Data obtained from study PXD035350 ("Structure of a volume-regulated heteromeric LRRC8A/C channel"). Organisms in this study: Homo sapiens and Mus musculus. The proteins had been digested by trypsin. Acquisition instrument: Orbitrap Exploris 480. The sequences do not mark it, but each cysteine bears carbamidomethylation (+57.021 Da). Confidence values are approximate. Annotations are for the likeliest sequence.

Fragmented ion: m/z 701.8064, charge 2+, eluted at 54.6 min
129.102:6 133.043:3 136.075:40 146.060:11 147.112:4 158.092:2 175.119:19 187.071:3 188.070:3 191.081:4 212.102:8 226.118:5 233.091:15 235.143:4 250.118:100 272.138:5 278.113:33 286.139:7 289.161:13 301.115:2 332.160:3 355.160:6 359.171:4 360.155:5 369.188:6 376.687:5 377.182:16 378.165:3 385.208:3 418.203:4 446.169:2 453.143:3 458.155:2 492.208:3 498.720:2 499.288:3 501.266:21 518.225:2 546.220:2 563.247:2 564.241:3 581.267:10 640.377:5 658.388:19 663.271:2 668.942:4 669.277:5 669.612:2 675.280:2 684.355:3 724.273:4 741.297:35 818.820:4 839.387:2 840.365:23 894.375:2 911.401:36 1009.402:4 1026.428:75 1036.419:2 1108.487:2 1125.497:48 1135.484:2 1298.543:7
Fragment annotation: 133.043 is immonium C(cam); 136.075 is immonium Y; 158.092 is y(1)-NH3; 175.119 is y(1); 187.071 is int. DA; 250.118 is a(2); 272.138 is y(2)-NH3; 278.113 is b(2); 286.139 is int. VDA; 289.161 is y(2); 359.171 is b(3)-H2O; 360.155 is b(3)-NH3; 377.182 is b(3); 378.165 is int. YVD; 385.208 is int. VDAV; 418.203 is y(3); 446.169 is int. DAVC; 453.143 is int. CYE; 492.208 is b(4); 546.220 is b(5)-NH3; 563.247 is b(5); 564.241 is y(4)-NH3; 581.267 is y(4); 724.273 is y(5)-NH3; 741.297 is y(5); 840.365 is y(6); 894.375 is y(7)-NH3; 911.401 is y(7); 1009.402 is y(8)-NH3; 1026.428 is y(8); 1125.497 is y(9)
Possible identities:
- NYVDAVCYENR	99%
Modifications: only the fixed ones | Monoisotopic mass: 1401.5983 Da | Bond coverage: 9 of 10 | Measured neutral mass: 1401.598 Da | Specificity: one end was not made by the enzyme